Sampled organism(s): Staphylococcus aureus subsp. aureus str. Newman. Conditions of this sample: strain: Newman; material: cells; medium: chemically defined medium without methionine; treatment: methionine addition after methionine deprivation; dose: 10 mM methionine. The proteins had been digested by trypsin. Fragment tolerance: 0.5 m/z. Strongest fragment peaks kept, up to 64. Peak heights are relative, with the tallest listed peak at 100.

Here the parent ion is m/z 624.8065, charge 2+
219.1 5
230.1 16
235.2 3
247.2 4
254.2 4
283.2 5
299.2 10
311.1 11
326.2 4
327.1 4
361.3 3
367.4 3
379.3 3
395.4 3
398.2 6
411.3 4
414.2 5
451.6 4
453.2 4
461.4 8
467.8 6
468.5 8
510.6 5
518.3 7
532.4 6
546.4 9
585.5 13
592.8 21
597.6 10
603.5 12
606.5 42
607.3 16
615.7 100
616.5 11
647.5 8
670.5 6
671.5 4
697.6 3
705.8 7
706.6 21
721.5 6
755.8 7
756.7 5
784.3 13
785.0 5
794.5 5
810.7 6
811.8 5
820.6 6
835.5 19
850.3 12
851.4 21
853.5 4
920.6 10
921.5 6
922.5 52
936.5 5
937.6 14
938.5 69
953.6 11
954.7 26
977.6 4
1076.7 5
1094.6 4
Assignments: 299.2 is y(2) | 938.5 is y(7) | 311.1 is b(2) | 721.5 is b(5) | 835.5 is b(6) | 920.6 is y(7)-H2O | 283.2 is a(2) | 615.7 is parent-H2O++
Best candidate: FYMR[Label:13C(6)15N(4)]LNDNR[Label:13C(6)15N(4)]
Est. probability: 90%
Next best: none
Monoisotopic mass: 1247.5984 Da | Protein match: isochorismate synthase (NWMN_0912, A0A0H3KFK7) | Position in protein: 52-60 | Organism: Staphylococcus aureus | Observed mass: 1247.598 Da